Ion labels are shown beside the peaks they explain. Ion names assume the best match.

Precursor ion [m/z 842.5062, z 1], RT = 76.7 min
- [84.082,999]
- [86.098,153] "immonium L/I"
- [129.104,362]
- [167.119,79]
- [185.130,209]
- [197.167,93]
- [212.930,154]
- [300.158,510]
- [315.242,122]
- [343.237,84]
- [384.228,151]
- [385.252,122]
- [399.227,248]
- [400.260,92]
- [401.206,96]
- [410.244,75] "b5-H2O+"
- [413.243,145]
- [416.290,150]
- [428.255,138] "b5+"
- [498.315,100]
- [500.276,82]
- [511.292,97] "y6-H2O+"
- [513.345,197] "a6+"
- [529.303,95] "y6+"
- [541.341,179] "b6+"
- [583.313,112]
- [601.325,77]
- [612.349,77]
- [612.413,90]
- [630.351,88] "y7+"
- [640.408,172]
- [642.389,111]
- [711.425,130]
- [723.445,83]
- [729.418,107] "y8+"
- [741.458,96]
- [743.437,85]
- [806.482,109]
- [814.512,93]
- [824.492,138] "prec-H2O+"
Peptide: IVTGGISPV
Match confidence: firm
Modifications: none
Bond coverage: 5 of 8
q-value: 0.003
Species: Homo sapiens
Neutral mass: 841.499 Da
Stretches of unproven order: S7-V9
Further peaks fit a co-eluting peptide: VITEGVKP, charge 1, m/z 842.50; its peaks: y3+ 343.237, y4+ 400.260, b5+ 500.276, y7+ 743.437

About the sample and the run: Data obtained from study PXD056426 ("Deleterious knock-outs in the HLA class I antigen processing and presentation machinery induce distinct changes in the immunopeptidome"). Sample from Homo sapiens. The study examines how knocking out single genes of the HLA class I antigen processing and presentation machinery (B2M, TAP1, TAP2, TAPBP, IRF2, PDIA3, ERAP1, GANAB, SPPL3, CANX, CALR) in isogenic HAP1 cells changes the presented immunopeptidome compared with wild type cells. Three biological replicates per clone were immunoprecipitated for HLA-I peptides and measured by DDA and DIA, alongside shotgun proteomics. Experimental condition: strain: HAP1; material: cultured cells; extract: HLA class I immunopeptides (W6/32 immunoprecipitation). The peptides under study were measured in the absence of a protease digestion step. Which instrument and fragmentation? Q Exactive HF and HCD.